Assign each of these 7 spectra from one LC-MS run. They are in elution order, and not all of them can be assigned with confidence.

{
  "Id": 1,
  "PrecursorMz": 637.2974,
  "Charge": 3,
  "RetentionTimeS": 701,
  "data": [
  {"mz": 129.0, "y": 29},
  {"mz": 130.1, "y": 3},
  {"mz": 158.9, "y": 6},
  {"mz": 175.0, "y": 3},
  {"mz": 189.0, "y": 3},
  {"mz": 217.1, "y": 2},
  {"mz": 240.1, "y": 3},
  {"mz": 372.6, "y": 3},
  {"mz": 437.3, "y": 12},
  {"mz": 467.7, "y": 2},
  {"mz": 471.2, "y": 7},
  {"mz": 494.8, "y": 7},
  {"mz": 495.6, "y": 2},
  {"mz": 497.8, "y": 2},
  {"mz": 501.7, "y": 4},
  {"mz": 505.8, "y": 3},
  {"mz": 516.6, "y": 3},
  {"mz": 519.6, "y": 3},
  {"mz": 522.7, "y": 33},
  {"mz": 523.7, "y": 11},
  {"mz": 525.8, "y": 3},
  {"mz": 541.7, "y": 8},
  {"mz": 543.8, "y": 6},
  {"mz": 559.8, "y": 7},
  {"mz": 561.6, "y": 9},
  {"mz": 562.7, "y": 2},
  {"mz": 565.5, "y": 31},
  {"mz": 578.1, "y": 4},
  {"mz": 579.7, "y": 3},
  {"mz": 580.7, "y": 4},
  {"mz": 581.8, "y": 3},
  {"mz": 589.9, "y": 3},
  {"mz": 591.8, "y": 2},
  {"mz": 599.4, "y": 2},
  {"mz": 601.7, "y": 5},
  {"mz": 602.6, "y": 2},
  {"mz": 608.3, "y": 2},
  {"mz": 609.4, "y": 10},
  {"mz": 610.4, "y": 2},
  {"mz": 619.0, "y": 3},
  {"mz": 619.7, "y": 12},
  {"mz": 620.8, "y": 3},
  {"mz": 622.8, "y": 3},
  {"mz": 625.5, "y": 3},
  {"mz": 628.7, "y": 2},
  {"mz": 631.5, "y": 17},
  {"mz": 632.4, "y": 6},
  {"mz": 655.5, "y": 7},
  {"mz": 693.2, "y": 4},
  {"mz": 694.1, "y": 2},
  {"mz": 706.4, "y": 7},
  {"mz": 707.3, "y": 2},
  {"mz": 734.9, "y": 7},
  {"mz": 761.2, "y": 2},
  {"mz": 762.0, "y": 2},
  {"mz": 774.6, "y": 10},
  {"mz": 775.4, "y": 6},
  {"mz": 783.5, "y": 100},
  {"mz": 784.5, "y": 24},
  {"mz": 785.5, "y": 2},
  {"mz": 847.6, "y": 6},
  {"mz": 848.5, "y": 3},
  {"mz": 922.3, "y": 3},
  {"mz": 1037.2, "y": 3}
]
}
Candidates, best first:
1) SEKPGH(+57.02)GGDDEQTPSRR: 0.65
2) SEKPGHGGD(+57.02)DEQTPSRR: 0.05
Fragment assignments under the best match: {"y1": 175.0, "a2": 189.0, "b2": 217.1, "y7²⁺": 437.3, "y8²⁺": 494.8, "y14³⁺": 522.7, "y15³⁺": 565.5, "y11²⁺": 609.4, "precursor-H2O³⁺": 631.5, "b6": 693.2, "b6 13C": 694.1, "y12²⁺": 706.4, "y13²⁺": 734.9, "y14-H2O²⁺": 774.6, "y14²⁺": 783.5, "y15²⁺": 847.6, "b9": 922.3}

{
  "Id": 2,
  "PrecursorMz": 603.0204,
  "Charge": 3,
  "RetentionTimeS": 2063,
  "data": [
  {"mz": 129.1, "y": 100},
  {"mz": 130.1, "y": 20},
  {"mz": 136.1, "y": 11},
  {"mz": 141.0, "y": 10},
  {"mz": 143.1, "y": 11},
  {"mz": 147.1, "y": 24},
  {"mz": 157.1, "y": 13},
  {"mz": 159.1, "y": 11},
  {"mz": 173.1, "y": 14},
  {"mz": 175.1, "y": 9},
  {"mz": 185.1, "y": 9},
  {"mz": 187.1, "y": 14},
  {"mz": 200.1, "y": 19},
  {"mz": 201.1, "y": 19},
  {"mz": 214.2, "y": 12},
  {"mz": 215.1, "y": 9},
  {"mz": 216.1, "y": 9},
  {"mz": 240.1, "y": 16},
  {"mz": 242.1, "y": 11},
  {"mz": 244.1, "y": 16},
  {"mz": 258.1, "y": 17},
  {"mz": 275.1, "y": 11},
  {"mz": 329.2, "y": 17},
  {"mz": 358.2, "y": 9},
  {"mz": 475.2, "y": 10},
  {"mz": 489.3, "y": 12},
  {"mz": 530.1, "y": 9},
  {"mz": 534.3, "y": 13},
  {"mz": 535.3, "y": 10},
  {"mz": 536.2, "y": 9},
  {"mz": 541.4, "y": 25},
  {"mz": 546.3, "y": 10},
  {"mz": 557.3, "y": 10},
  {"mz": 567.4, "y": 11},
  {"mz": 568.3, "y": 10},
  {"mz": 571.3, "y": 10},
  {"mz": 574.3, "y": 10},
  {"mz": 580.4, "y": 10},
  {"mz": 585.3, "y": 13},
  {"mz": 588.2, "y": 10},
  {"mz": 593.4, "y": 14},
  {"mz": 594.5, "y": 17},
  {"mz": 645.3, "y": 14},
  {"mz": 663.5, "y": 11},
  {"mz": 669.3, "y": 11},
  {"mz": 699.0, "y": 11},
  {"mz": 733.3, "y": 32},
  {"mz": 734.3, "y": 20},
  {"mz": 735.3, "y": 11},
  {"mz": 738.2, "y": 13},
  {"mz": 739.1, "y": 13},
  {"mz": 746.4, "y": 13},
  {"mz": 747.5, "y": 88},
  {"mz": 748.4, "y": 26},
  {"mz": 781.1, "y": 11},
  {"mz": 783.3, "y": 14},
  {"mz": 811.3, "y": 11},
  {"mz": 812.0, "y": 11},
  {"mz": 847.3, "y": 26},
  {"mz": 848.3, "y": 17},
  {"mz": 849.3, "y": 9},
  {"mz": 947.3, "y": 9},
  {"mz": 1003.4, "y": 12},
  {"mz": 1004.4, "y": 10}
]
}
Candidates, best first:
1) LAKPASYDTIKETIKK via the M+1 peak: 0.99
Modified residues: none; Molecular formula: C82H140N20O25; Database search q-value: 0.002; From protein: Glyceraldehyde-3-phosphate dehydrogenase (A0A913WWP2); Protein positions: 248-263
Fragment assignments: {"y1-H2O": 129.1, "imm Y": 136.1, "y1": 147.1, "a2 or b3²⁺": 157.1, "b2": 185.1, "y2": 275.1, "y4": 489.3, "y11²⁺": 663.5, "y12²⁺": 699.0, "y6": 746.4, "y13²⁺": 747.5, "y15²⁺": 847.3, "b9": 947.3}

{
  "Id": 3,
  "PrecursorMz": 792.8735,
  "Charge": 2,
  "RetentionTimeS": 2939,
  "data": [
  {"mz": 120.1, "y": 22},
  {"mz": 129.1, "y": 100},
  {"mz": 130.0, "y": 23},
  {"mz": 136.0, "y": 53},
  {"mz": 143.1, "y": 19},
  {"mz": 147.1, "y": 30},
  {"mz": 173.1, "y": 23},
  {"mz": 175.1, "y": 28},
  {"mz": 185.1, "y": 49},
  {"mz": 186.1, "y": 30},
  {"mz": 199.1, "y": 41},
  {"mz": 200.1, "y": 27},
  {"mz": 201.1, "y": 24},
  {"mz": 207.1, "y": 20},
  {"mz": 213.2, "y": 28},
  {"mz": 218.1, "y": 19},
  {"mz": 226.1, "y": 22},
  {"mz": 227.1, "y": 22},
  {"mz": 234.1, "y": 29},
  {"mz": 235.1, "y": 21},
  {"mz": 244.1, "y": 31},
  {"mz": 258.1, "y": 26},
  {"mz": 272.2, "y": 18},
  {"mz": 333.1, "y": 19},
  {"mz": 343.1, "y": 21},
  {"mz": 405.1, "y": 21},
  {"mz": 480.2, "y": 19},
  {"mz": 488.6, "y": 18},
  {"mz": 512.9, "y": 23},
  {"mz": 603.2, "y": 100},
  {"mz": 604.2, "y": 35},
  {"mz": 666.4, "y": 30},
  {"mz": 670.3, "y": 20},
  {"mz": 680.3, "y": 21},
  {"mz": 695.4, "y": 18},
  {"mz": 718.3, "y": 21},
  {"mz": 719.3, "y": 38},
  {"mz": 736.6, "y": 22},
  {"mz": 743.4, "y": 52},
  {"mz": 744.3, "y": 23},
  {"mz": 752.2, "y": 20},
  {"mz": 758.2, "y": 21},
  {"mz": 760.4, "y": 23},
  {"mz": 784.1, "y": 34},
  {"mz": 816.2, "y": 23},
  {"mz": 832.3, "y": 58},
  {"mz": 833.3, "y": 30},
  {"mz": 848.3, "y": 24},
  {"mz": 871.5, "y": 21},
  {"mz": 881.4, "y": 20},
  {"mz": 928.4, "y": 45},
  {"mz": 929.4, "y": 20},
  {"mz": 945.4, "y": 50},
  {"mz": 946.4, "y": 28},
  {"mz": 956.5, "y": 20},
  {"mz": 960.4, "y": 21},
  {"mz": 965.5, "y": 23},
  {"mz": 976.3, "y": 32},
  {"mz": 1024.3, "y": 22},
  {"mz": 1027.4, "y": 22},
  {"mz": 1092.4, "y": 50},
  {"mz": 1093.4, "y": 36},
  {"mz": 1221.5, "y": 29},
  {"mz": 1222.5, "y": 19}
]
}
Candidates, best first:
1) YAQEFINDPTTER via the M+1 peak: 0.99
Modified residues: none; Molecular formula: C69H102N18O25; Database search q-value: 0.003
Fragment assignments: {"imm F": 120.1, "y1": 175.1, "a2": 207.1, "y3": 405.1, "y5": 603.2, "y5 13C": 604.2, "y6": 718.3, "b6": 752.2, "y7": 832.3, "y7 13C": 833.3, "b7-H2O": 848.3, "y8-NH3": 928.4, "y8-NH3 13C": 929.4, "y8": 945.4, "y8 13C": 946.4, "y9": 1092.4, "y9 13C": 1093.4, "y10": 1221.5, "y10 13C": 1222.5}

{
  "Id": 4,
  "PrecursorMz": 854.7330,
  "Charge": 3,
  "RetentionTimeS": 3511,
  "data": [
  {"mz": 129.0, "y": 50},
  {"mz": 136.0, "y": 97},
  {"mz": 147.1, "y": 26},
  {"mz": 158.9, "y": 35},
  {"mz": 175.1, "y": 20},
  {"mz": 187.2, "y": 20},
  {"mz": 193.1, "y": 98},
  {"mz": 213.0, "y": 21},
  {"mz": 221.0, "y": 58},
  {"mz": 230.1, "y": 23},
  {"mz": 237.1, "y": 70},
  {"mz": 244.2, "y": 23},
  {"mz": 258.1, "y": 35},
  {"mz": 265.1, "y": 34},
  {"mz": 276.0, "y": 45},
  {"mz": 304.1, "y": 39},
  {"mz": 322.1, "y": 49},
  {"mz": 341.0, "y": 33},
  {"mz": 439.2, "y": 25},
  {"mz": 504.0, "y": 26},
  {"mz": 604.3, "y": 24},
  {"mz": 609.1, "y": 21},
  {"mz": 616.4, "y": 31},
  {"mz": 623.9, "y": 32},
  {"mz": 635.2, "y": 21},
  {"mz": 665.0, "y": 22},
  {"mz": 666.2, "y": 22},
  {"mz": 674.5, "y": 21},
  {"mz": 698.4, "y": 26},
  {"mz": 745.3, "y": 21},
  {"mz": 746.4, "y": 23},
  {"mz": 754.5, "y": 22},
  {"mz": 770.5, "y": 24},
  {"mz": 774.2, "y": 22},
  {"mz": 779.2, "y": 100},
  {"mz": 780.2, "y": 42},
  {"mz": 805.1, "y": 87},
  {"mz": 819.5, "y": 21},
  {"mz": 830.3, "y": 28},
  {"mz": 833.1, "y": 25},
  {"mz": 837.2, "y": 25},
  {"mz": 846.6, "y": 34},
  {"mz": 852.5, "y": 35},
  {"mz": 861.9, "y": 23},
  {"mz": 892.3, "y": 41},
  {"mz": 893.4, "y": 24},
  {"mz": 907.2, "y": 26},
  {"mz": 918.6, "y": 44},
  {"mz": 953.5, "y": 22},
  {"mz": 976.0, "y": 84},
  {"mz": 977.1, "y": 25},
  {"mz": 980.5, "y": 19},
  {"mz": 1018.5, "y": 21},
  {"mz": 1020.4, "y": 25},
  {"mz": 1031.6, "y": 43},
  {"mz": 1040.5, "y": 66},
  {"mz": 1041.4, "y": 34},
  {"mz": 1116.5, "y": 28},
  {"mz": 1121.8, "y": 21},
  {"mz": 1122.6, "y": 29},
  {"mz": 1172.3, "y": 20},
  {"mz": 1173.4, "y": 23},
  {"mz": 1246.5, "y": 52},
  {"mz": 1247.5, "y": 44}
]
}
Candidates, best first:
1) GEWVHPE(+57.02)IDNPDYTADDKLYK: 0.30
2) (+57.02)-GEWVHPEIDNPDYTADDKLYK: 0.25
3) GEWVH(+57.02)PEIDNPDYTADDKLYK: 0.10
4) GE(+57.02)WVHPEIDNPDYTADDKLYK: 0.05
Fragment assignments under the best match: {"imm Y": 136.0, "y1": 147.1, "b2": 187.2, "y10²⁺": 616.4, "y11²⁺": 665.0, "y5 or b11²⁺": 666.2, "y13-H2O²⁺": 770.5, "y13²⁺": 779.2, "y7": 852.5, "b7": 892.3, "b7 13C": 893.4, "y8": 953.5, "y9": 1116.5}

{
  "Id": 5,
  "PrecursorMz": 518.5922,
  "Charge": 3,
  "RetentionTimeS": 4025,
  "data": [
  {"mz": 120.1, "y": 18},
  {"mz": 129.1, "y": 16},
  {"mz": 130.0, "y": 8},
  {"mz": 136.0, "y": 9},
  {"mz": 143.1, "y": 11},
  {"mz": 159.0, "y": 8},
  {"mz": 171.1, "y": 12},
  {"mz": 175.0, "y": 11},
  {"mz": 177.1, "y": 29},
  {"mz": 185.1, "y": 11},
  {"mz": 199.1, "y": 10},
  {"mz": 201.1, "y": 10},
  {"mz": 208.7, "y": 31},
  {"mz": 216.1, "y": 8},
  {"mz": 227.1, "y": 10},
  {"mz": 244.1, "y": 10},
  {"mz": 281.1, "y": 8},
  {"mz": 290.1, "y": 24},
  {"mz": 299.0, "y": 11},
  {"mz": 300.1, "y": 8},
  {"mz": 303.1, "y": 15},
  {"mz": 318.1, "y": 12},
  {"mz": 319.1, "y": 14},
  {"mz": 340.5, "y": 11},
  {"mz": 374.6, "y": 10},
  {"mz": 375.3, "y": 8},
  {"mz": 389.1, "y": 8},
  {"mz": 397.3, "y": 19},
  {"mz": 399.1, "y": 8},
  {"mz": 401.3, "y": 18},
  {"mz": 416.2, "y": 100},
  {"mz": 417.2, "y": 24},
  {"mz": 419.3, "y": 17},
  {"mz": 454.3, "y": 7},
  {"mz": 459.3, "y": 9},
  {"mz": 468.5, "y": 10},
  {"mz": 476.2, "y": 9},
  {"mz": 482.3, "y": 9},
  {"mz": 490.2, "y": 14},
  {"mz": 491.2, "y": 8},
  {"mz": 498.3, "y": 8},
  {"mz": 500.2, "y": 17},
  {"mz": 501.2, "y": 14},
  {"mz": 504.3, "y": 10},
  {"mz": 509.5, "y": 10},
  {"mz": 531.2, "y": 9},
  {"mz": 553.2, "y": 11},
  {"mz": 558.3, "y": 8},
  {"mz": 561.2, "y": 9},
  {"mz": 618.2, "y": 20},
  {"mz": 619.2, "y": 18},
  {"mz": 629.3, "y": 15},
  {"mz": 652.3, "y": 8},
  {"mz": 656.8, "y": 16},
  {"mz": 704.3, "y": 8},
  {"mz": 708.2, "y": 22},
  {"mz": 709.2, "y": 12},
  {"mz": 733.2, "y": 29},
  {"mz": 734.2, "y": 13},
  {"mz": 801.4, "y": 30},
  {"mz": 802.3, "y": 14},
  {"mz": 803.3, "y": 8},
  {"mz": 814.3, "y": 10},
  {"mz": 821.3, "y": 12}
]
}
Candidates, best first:
1) (+57.02)-FLKDFIDSDPSGR: 0.55
2) FLKD(+57.02)FIDSDPSGR: 0.15
Fragment assignments under the best match: {"imm F": 120.1, "y1": 175.0, "a1": 177.1, "y4²⁺": 208.7, "b4²⁺": 281.1, "a2": 290.1, "b2": 318.1, "y3": 319.1, "y4-NH3": 399.1, "y4": 416.2, "y4 13C": 417.2, "y5": 531.2, "b4": 561.2, "y6 or b10²⁺": 618.2, "b5": 708.2, "b5 13C": 709.2, "y7": 733.2, "y7 13C": 734.2, "b6": 821.3}

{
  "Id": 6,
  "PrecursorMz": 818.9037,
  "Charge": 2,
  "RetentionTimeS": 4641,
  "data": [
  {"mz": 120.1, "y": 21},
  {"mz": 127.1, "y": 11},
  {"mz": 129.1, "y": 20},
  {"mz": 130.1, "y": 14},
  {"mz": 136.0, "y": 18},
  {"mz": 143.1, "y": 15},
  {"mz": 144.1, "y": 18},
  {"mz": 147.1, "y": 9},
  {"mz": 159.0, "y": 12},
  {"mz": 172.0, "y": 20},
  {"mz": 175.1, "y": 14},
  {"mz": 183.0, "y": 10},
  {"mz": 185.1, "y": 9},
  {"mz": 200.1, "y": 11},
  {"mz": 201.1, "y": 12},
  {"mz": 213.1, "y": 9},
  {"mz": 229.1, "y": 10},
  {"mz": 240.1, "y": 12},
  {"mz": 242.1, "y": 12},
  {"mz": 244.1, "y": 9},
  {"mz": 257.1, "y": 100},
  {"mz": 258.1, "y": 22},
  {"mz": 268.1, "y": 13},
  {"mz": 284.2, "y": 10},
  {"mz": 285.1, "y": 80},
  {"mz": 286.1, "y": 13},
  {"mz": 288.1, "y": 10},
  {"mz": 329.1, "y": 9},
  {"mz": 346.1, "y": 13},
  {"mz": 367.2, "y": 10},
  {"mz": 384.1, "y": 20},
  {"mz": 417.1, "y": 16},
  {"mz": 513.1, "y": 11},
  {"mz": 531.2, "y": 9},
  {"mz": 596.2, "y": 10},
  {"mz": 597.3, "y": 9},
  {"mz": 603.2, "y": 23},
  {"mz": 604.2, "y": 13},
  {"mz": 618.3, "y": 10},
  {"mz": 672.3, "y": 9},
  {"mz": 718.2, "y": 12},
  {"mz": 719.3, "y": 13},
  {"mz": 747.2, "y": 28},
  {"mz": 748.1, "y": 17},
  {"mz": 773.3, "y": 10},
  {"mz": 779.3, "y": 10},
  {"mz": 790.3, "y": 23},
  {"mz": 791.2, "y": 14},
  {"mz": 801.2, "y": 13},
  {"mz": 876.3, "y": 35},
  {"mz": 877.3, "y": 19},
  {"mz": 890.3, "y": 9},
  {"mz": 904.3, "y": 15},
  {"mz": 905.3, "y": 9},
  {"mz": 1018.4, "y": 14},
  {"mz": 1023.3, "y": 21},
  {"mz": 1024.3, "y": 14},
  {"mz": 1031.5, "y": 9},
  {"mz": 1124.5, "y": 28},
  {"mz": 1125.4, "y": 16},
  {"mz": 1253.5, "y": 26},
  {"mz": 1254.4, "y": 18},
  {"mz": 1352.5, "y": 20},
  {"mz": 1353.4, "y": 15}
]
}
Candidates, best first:
1) (+57.02)-NLVETFGTDWAQAK: 0.80
Fragment assignments: {"imm F": 120.1, "y1-H2O": 129.1, "y1": 147.1, "imm W": 159.0, "b1": 172.0, "y2-H2O": 200.1, "y2-NH3": 201.1, "a2": 257.1, "b2-NH3": 268.1, "b2": 285.1, "y3-NH3": 329.1, "y3": 346.1, "b3-NH3": 367.2, "b3": 384.1, "y4": 417.1, "b4": 513.1, "b5-H2O": 596.2, "y5": 603.2, "y6": 718.2, "a7": 790.3, "b7-NH3 or y7-H2O": 801.2, "y8": 876.3, "y8 13C": 877.3, "y9": 1023.3, "y9 13C": 1024.3, "y10": 1124.5, "y10 13C": 1125.4, "y11": 1253.5, "y11 13C": 1254.4, "y12": 1352.5, "y12 13C": 1353.4}

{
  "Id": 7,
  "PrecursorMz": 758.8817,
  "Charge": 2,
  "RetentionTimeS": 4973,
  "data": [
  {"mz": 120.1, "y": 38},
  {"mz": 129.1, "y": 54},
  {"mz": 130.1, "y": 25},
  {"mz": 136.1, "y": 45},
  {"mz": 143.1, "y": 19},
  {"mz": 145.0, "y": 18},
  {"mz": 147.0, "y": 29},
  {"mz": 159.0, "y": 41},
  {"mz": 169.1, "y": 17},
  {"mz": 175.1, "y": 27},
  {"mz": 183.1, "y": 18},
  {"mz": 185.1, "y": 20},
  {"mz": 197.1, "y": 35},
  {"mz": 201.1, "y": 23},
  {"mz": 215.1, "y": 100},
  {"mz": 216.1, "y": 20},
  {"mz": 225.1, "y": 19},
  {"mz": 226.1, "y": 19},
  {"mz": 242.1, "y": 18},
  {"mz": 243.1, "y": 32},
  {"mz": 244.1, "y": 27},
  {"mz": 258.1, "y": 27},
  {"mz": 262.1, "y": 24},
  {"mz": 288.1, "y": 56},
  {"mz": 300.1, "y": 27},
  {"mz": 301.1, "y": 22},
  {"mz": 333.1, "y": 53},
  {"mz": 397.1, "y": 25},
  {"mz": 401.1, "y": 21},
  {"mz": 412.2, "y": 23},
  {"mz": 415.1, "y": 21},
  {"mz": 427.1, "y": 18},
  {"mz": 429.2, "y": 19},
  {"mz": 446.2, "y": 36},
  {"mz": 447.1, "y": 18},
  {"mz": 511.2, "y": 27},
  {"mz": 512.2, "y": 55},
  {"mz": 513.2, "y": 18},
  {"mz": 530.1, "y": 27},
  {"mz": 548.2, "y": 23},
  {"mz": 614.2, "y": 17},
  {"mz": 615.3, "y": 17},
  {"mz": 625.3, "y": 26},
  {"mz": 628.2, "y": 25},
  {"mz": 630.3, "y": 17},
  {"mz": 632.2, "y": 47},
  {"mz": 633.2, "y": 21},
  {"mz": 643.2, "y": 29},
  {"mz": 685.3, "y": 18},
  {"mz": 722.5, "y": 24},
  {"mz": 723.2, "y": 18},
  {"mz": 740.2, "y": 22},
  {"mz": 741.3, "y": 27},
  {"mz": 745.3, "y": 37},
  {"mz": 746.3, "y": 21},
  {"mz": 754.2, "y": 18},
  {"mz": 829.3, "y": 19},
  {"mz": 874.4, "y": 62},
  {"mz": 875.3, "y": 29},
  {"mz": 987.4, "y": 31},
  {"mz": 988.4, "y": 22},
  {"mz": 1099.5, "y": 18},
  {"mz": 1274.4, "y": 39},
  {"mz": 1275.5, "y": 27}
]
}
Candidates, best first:
1) EID(+57.02)DLELWIADK: 0.55
2) E(+57.02)IDDLELWIADK: 0.15
Fragment assignments under the best match: {"y1": 147.0, "imm W": 159.0, "a2": 215.1, "b2-H2O": 225.1, "b2": 243.1, "y2": 262.1, "y3": 333.1, "b3-H2O": 397.1, "b3": 415.1, "y4-NH3": 429.2, "y4": 446.2, "b4-H2O": 512.2, "b4-H2O 13C": 513.2, "b4": 530.1, "b5-H2O": 625.3, "y5": 632.2, "y5 13C": 633.2, "b5": 643.2, "y6": 745.3, "y6 13C": 746.3, "b6-H2O": 754.2, "y7": 874.4, "y7 13C": 875.3, "y8": 987.4, "y8 13C": 988.4, "y10": 1274.4, "y10 13C": 1275.5}

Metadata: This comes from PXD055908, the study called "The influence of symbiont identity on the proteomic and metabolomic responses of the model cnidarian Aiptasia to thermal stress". The sample derives from Exaiptasia diaphana. Digestion: trypsin. Recorded with HCD fragmentation (instrument: Orbitrap Fusion Lumos). Fragment m/z values are accurate only to about 0.5.